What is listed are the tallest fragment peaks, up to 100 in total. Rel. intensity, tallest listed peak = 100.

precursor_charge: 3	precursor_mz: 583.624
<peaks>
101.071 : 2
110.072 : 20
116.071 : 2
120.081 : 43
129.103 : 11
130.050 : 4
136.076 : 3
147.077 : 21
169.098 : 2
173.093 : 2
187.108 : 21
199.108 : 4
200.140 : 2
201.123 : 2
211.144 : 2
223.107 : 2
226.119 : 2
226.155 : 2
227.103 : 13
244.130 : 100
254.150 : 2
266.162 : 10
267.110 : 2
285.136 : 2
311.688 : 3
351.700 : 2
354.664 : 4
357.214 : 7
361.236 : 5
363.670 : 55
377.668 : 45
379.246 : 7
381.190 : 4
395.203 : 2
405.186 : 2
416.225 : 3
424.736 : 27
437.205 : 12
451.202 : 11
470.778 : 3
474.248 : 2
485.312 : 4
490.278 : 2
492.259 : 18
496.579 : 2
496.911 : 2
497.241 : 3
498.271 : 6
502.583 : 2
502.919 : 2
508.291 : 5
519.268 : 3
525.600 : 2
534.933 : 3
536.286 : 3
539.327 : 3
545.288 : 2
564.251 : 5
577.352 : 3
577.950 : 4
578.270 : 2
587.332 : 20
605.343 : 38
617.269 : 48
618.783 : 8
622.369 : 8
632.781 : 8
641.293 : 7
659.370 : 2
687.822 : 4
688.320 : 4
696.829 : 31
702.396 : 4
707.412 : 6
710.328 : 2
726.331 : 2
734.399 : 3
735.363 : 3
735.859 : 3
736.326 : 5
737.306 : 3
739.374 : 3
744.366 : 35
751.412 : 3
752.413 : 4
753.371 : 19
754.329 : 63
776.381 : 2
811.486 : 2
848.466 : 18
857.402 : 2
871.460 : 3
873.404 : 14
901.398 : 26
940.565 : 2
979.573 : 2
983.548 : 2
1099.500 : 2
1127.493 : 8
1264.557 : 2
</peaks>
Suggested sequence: (pyro)-QSRFDHFPEHKLPQ - secure, 99%
Theoretical neutral mass: 1747.8431 Da; Neutral mass: 1747.850 Da; Order not shown by the fragments: Q1-D5
Assignments: y1+ +Q = 147.08, y2+ +P = 244.13, y3+ +L = 357.21, y4+ +K = 485.31, y5+ +H = 622.37, y5++ = 311.69, y6+ +E = 751.41, y7+ +P = 848.47, y7++ = 424.74, y8++ +F = 498.27, b5+ = 617.27, b6+ +H = 754.33, b6++ = 377.67, b7+ +F = 901.40, b7++ = 451.20, b9+ +PE = 1127.49, b9++ = 564.25, b10+ +H = 1264.56, b10++ = 632.78, b11++ +K = 696.83, b12++ +L = 753.37, y1-NH3+ = 130.05, y2-H2O+ = 226.12, y2-NH3+ = 227.10, y5-NH3+ = 605.34, y7-NH3++ = 416.23, b6-NH3+ = 737.31, b11-H2O++ = 687.82, b11-NH3++ = 688.32, b12-H2O++ = 744.37, a6+ = 726.33, a7+ = 873.40, a9+ = 1099.50, precursor-NH3+++ = 577.95, internal-LP = 211.14, internal-HK = 266.16, internal-EH = 267.11, internal-HF = 285.14, internal-HKL = 379.25, internal-EHK = 395.20, internal-PEHK = 492.26, internal-EHKL = 508.29, internal-PEHKLP = 702.40, Q immonium = 101.07, H immonium = 110.07, F immonium = 120.08

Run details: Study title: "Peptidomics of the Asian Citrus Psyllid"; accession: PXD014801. Derived from Diaphorina citri. Peptides extracted with phenol, chloroform/methanol or TCA/acetone methods, separated by centrifugal ultrafiltration, desalted, and analysed by high-resolution LC-MS/MS on an Orbitrap Fusion Lumos. The samples were not digested with a protease. Acquired on Orbitrap Fusion Lumos.